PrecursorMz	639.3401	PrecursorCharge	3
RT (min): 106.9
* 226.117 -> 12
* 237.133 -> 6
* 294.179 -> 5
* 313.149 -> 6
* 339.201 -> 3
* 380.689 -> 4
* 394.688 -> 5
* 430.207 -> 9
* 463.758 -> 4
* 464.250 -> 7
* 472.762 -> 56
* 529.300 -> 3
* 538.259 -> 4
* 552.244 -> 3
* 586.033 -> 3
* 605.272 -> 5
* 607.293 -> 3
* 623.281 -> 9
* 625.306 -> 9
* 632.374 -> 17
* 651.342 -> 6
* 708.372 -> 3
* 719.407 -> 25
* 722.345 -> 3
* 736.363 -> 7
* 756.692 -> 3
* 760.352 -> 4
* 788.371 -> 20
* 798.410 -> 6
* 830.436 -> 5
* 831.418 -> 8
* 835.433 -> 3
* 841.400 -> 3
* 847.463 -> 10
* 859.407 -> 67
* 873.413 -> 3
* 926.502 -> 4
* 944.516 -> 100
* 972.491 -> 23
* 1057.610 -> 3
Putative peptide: VHPGSFYALPQSPQLFK
Confidence: 99%
Modified residues: none
Formula: C92H134N22O23
Cleavages seen: 9 of 16
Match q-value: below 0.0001
Observed mass: 1914.998 Da
Residues whose order the peaks leave open: V1-H2, P3-F6, P13-L15, F16-K17
Fragment assignments: 294.179 [y2], 632.374 [y5], 719.407 [y6], 847.463 [y7], 944.516 [y8], 472.762 [y8²⁺], 1057.610 [y9], 529.300 [y9²⁺], 237.133 [b2], 625.306 [b6], 788.371 [b7], 394.688 [b7²⁺], 859.407 [b8], 430.207 [b8²⁺], 972.491 [b9], 830.436 [y7-NH3], 926.502 [y8-H2O], 463.758 [y8-H2O²⁺], 464.250 [y8-NH3²⁺], 607.293 [b6-H2O], 841.400 [b8-H2O], 226.117 [int. PQ], 313.149 [int. PQS], 339.201 [int. LPQ], 538.259 [int. PQSPQ], 552.244 [int. PGSFY], 623.281 [int. PGSFYA], 651.342 [int. PQSPQL]

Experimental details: Conditions of this sample: material: cell lysate; treatment: vehicle (DMSO); time: 4 h. Digestion: trypsin. Spectra were acquired on Orbitrap Fusion.